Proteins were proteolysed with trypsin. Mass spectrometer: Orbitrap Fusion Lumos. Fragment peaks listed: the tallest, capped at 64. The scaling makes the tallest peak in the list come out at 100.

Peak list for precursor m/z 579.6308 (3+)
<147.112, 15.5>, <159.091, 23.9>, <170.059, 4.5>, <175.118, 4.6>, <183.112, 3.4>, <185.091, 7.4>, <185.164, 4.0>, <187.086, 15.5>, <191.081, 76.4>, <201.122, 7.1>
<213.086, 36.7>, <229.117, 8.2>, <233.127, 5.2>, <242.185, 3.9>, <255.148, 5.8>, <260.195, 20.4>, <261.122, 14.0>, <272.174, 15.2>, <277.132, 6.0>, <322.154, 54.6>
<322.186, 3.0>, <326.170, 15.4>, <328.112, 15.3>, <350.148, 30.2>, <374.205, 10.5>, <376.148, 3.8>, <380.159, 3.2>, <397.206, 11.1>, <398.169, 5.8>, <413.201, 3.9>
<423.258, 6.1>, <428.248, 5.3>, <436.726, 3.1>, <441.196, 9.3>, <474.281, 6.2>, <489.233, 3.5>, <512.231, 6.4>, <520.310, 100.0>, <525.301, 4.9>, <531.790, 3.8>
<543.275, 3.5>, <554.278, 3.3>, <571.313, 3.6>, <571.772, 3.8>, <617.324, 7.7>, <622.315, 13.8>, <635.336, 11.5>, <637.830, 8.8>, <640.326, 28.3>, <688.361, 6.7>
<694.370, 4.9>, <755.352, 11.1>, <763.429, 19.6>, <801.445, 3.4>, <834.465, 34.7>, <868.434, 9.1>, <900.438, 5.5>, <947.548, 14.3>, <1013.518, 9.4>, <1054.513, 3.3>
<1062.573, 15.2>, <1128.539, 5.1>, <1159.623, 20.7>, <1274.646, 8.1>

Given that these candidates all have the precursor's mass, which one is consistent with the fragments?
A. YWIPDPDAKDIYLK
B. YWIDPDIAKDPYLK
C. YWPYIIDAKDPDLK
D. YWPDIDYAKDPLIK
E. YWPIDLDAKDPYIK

(B)

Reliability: 0.99
Peak annotations: {"147.112": "y1", "260.195": "y2", "423.258": "y3", "520.310": "y4", "635.336": "y5", "763.429": "y6", "834.465": "y7", "947.548": "y8", "474.281": "y8^2+", "1062.573": "y9", "531.790": "y9^2+", "1159.623": "y10", "1274.646": "y11", "637.830": "y11^2+", "694.370": "y12^2+", "350.148": "b2", "242.185": "y2-18", "617.324": "y5-18", "571.313": "y10-18^2+", "322.154": "a2", "185.091": "DP-28 internal", "201.122": "ID-28 internal", "213.086": "DP internal", "229.117": "ID internal", "233.127": "PY-28 internal", "261.122": "PY internal", "326.170": "IDP internal", "328.112": "DPD internal", "374.205": "PYL internal", "376.148": "DPY internal", "397.206": "PDIA internal", "428.248": "DIAK internal", "441.196": "IDPD internal", "489.233": "DPYL internal", "525.301": "PDIAK internal", "640.326": "PDIAKD internal", "159.091": "imm(W)"}